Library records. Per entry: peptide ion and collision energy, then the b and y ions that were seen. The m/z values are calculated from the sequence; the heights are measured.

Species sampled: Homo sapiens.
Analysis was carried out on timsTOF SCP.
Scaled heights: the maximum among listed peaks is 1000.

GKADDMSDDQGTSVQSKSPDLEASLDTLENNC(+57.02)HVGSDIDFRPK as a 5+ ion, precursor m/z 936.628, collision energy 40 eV
  372.188  537 b4+
  468.174  598 b9++
  487.215  756 b5+
  547.335  805 y4+
  560.714  512 b11++
  611.238  756 b12++
  618.255  524 b6+
  654.754  963 b13++
  662.362  293 y5+
  704.288  573 b14++
  715.846  951 y12++
  768.318  829 b15++
  772.867  537 y13++
  775.446  317 y6+
  811.834  219 b16++
  890.473  622 y7+
  894.410  1000 y15++
  1001.476  841 y17++
  1025.437  134 b20++
  1034.526  451 y9+
  1058.990  720 y18++
  1115.531  488 y19++
  1259.087  963 y22++

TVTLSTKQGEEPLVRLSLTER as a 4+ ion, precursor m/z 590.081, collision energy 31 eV
  302.171  71 b3+
  437.759  103 y7++
  518.293  75 y4+
  543.835  356 y9++
  592.362  1000 y10++
  605.325  231 y5+
  656.883  299 y11++
  718.409  68 y6+
  721.404  253 y12++
  749.915  520 y13++
  813.944  182 y14++
  877.992  278 y15++
  928.515  153 y16++

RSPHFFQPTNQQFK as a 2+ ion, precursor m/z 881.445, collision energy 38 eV
  294.181  722 y2+
  478.252  595 b4+
  550.298  279 y4+
  625.320  583 b5+
  664.341  696 y5+
  772.389  316 b6+
  862.442  1000 y7+
  900.448  583 b7+
  1137.569  583 y9+

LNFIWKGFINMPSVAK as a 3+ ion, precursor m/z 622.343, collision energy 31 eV
  218.150  800 y2+
  228.134  1000 b2+
  317.218  600 y3+
  375.203  122 b3+
  404.250  633 y4+
  501.303  844 y5+
  532.284  367 y10++
  596.331  667 y11++
  617.343  700 b10++
  632.344  111 y6+
  689.371  478 y12++
  745.913  889 y13++
  746.387  489 y7+
  819.447  567 y14++
  859.482  111 b7+
  1063.560  122 y10+
  1191.655  278 y11+

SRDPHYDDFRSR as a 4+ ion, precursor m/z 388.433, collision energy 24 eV
  244.140  447 b2+
  262.151  433 y2+
  283.164  589 y4++
  340.677  511 y5++
  359.167  1000 b3+
  398.191  575 y6++
  456.220  362 b4+
  479.723  482 y7++
  548.252  610 y8++
  565.320  312 y4+
  593.279  546 b5+
  680.347  298 y5+
  795.374  560 y6+

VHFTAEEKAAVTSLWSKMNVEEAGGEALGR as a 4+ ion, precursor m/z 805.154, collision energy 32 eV
  345.224  687 y3+
  384.203  535 b3+
  416.262  586 y4+
  485.251  939 b4+
  494.738  495 y10++
  507.256  748 b9++
  544.273  1000 y11++
  592.309  606 b11++
  602.326  414 y6+
  642.833  424 b12++
  659.347  424 y7+
  685.330  475 b6+
  686.349  667 b13++
  730.384  565 y8+
  742.891  525 b14++
  814.373  202 b7+
  967.475  354 y18++
  1201.581  131 y12+

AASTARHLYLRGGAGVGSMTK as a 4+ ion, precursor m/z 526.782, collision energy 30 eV
  248.160  534 y2+
  331.161  390 b4+
  379.201  192 y3+
  404.205  370 y9++
  404.725  678 b8++
  466.233  438 y4+
  486.257  199 b9++
  510.766  329 y11++
  523.254  952 y5+
  558.299  308 b6+
  567.308  301 y12++
  622.323  514 y6+
  648.840  671 y13++
  649.360  62 b12++
  679.344  192 y7+
  695.358  603 b7+
  705.382  548 y14++
  713.389  384 b14++
  741.900  425 b15++
  773.912  418 y15++
  791.434  692 b16++
  808.442  288 b8+
  819.945  1000 b17++
  864.424  294 y10+

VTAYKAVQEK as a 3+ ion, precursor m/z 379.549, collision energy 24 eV
  276.155  1000 y2+
  404.214  859 y3+
  468.761  703 y8++
  503.282  875 y4+
  519.285  766 y9++
  574.320  641 y5+
  702.414  156 y6+
  865.478  703 y7+

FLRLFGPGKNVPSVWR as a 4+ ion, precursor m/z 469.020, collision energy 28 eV
  261.160  489 b2+
  361.198  400 y2+
  417.261  459 b3+
  444.758  1000 b8++
  460.267  237 y3+
  508.806  496 b9++
  530.345  333 b4+
  547.299  156 y4+
  565.827  474 b10++
  598.830  504 y11++
  615.361  259 b11++
  644.352  881 y5+
  677.413  281 b5+
  734.435  326 b6+
  743.420  348 y6+
  831.488  667 b7+
  857.463  385 y7+
  888.509  259 b8+

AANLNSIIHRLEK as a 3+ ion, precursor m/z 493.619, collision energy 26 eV
  398.245  900 y6++
  454.787  450 y7++
  484.251  693 b5+
  545.341  286 y4+
  555.325  1000 y9++
  611.867  443 y10++
  668.888  829 y11++
  682.399  493 y5+
  704.407  693 y12++
  795.484  428 y6+
  908.568  428 y7+
  995.600  336 y8+
  1109.643  393 y9+

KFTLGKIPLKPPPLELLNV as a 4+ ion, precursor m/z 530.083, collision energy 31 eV
  232.129  973 y2+
  394.755  135 b7++
  499.823  1000 b9++
  547.324  554 b5+
  675.419  459 b6+
  709.450  257 b13++
  765.992  797 b14++
  788.503  473 b7+
  830.513  648 b15++
  887.055  487 b16++

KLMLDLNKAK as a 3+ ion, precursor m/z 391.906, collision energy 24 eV
  287.190  270 y5++
  346.245  180 y3+
  373.227  440 b3+
  460.288  530 y4+
  466.765  450 y8++
  486.311  700 b4+
  573.372  820 y5+
  601.338  740 b5+
  688.399  1000 y6+
  801.483  750 y7+